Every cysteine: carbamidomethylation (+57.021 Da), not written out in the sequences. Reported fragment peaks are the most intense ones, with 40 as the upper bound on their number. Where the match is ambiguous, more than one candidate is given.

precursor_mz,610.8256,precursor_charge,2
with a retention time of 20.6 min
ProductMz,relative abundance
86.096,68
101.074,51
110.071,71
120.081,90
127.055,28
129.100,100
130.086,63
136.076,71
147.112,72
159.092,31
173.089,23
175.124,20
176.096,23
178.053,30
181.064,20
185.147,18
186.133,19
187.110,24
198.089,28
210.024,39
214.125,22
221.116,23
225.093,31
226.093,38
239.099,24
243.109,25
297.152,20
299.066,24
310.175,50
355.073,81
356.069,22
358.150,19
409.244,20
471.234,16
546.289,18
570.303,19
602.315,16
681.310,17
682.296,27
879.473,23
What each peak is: imm(L/I) at 86.096, imm(H) at 110.071, y1-NH3 at 130.086, imm(Y) at 136.076, y1 at 147.112, b2 at 243.109, y2 at 310.175, GYH internal at 358.150, y3 at 409.244, GYHI internal at 471.234, parent-NH3^2 at 602.315, b6-H2O at 681.310, b6-NH3 at 682.296, y7 at 879.473
Peptide candidates:
  QNVGYHIVYK, 99%
Modified residues: none
Theoretical neutral mass: 1219.6350 Da
Precursor error: +1.4 ppm
Intensity explained: 39%
Backbone bonds with an ion: 5 of 9
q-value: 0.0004
Protein: Xylosyl- and glucuronyltransferase LARGE1 (Large1, Q9Z1M7)
Residues: 527-536
Taxon: Mus musculus
Observed mass: 1219.637 Da
Residues whose order the peaks leave open: Q1-N2, G4-I7

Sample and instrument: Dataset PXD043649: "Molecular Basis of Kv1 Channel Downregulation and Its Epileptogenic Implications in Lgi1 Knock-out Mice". The material is from Mus musculus. The peptides result from digestion with trypsin. Note that the instrument was Q Exactive.